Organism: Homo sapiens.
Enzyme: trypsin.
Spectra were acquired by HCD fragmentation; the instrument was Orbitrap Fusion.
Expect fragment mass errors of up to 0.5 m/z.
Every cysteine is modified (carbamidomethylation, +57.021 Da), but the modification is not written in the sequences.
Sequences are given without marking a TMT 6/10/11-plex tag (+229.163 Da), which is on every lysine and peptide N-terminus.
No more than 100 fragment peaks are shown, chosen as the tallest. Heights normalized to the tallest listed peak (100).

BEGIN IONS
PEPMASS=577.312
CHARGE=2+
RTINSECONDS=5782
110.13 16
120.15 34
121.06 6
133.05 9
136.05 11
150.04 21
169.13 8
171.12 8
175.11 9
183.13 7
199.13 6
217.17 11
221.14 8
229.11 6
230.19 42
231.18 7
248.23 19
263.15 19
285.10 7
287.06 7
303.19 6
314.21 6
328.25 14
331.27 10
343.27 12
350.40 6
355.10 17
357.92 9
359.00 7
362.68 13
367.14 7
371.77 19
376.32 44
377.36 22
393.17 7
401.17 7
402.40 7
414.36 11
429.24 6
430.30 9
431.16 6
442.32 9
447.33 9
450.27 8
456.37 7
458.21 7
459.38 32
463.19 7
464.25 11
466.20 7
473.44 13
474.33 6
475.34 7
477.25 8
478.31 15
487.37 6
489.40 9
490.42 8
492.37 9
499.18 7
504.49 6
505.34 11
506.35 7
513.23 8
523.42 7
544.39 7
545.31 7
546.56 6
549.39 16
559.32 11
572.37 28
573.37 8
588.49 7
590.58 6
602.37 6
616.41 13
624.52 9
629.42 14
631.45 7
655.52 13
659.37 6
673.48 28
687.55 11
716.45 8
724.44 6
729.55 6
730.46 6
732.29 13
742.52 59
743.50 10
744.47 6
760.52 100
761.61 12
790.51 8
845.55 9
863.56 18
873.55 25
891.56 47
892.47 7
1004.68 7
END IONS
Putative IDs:
#1 TQLTSMLM: 99%
Formula: C46[13C]4H89N10[15N]O15S2; Theoretical neutral mass: 1152.6086 Da; Share of listed intensity explained: 40%; Cleavages seen: 7 of 7; Protein's organism: Homo sapiens; Observed mass: 1152.609 Da; Order taken from the database: none
Assignments:
b5 760.52
b5-H2O 742.52
b6 891.56
y3-H2O 376.32
b2 459.38
b3 572.37
b4 673.48
b6-H2O 873.55
y1 150.04
y2 263.15
a6 863.56
b4-H2O 655.52
b5 isotope 761.61
b1 331.27
b2-NH3 442.32
b3 isotope 573.37
b7 1004.68
a3 544.39
b6 isotope 892.47
y4-H2O 463.19
a1 303.19